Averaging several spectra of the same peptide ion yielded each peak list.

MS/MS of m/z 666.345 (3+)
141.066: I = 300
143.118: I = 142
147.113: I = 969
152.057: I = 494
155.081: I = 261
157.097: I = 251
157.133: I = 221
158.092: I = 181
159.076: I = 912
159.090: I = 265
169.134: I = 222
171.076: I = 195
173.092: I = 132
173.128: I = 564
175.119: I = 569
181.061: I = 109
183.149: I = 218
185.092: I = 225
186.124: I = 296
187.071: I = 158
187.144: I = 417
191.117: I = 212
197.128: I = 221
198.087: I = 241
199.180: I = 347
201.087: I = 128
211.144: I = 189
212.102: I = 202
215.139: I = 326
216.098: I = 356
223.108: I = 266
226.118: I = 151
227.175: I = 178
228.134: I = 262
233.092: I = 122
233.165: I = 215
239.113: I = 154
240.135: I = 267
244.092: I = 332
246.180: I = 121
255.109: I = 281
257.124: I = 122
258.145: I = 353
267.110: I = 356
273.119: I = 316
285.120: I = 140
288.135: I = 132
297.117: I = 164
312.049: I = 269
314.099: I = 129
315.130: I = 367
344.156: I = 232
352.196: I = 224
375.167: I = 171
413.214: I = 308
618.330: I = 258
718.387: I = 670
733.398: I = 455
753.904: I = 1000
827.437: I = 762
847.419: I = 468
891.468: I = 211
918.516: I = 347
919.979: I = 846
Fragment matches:
* 147.113 = y1 +K
* 413.214 = y3 +HE
* 618.330 = y11²⁺
* 718.387 = y13²⁺ +SI
* 753.904 = y14²⁺ +A
* 827.437 = y15²⁺ +F
* 891.468 = y17²⁺ +GA
* 919.979 = y18²⁺ +G
* 159.076 = b2 +SA
* 216.098 = b3 +G
* 273.119 = b4 +G
* 344.156 = b5 +A
* 258.145 = y2-H2O
* 141.066 = b2-H2O
* 198.087 = b3-H2O
* 255.109 = b4-H2O
* 155.081 = internal GP
* 183.149 = internal PI-CO
* 211.144 = internal PI
* 228.134 = internal IN
* 239.113 = internal TH
* 257.124 = internal AGGA
* 267.110 = internal HE
Top hit: SAGGAFASINRPISGPTHEK, fairly high, 90%
PTMs: none
Explained intensity: 48%
Order taken from the database: S1-A2, S8-I9, N10-T17, H18-E19

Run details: The material is from Escherichia coli. Acquired with HCD fragmentation.